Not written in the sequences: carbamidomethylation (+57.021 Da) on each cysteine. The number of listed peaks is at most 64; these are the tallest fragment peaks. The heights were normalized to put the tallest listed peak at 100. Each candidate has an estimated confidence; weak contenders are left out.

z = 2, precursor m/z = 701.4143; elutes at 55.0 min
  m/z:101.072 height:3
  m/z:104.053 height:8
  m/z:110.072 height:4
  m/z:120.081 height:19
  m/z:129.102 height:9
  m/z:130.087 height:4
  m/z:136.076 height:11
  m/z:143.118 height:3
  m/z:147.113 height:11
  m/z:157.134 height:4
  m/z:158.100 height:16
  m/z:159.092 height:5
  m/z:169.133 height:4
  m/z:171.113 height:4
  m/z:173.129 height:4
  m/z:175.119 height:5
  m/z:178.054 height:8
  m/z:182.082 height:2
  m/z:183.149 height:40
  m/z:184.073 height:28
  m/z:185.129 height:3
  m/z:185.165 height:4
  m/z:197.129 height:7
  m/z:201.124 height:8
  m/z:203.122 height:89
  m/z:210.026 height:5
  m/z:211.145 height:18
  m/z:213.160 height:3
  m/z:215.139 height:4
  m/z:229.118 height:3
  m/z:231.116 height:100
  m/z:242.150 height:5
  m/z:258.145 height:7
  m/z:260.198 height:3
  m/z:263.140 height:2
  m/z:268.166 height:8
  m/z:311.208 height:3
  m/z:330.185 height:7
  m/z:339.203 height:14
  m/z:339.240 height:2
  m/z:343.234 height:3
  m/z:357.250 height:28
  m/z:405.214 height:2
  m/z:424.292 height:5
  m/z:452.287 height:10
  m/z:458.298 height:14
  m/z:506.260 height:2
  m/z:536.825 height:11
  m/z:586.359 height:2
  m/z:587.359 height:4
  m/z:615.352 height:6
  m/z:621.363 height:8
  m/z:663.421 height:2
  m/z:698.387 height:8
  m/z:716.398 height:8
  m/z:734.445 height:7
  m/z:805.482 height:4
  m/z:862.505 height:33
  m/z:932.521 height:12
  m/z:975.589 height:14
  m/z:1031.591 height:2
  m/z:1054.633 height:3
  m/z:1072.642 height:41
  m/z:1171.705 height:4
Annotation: 147.11 = y1 +K, 260.20 = y2 +L, 357.25 = y3 +P, 458.30 = y4 +T, 621.36 = y5 +Y, 734.45 = y6 +L, 805.48 = y7 +A, 862.51 = y8 +G, 975.59 = y9 +L, 1072.64 = y10 +P, 536.83 = y10++, 1171.71 = y11 +V, 586.36 = y11++, 231.12 = b2 +MV, 330.19 = b3 +V, 129.10 = y1-H2O, 130.09 = y1-NH3, 339.24 = y3-H2O, 1054.63 = y10-H2O, 203.12 = a2, 143.12 = int LG-CO, 157.13 = int AL-CO, 169.13 = int VP-CO, 171.11 = int LG, 183.15 = int PL-CO, 185.13 = int AL, 197.13 = int VP, 211.15 = int PL, 242.15 = int LGA, 268.17 = int PLG, 339.20 = int PLGA, 405.21 = int GALY, 452.29 = int PLGAL, 615.35 = int PLGALY, 104.05 = imm(M), 136.08 = imm(Y)
Ranking:
- MVVPLGALYTPLK [secure, 99%]
Monoisotopic mass: 1400.8101 Da | Explained intensity: 75% | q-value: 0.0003 | Precursor neutral mass: 1400.814 Da | Order taken from the database: M1-V2

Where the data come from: The sample derives from Macrostomum lignano. The sample: strain: DV1; material: tail tissue; extract: deglycosylated. Cleaved with trypsin. Mass spectrometer Q Exactive, fragmentation HCD.